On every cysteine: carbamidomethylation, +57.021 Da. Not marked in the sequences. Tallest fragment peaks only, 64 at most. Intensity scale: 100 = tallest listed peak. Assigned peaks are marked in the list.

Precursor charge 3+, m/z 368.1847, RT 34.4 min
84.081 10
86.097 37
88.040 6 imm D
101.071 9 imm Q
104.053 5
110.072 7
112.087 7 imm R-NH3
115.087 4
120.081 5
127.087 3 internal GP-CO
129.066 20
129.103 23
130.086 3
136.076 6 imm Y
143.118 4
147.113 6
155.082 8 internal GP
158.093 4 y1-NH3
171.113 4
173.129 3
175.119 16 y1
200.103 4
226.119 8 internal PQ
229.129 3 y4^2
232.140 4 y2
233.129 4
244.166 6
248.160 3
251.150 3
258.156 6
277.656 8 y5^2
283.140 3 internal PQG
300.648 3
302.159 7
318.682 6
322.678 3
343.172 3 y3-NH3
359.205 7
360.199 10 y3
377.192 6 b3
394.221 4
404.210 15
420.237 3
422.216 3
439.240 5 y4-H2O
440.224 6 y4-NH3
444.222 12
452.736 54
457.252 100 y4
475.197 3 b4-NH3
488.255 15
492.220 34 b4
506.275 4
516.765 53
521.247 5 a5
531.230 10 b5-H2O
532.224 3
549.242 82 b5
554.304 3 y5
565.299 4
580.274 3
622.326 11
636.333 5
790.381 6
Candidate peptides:
#1 RGYDGPPQGR	0.99
Modified residues: none
Precursor mass error: +0.6 ppm
Neutral mass: 1101.532 Da
Order not fixed by the main ion series: R1-Y3

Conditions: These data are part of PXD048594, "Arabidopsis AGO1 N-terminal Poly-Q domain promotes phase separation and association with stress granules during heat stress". Derived from Arabidopsis thaliana. Sample conditions: material: seedlings, GFP immunoprecipitate. For digestion, trypsin was used. Recorded on Q Exactive Plus.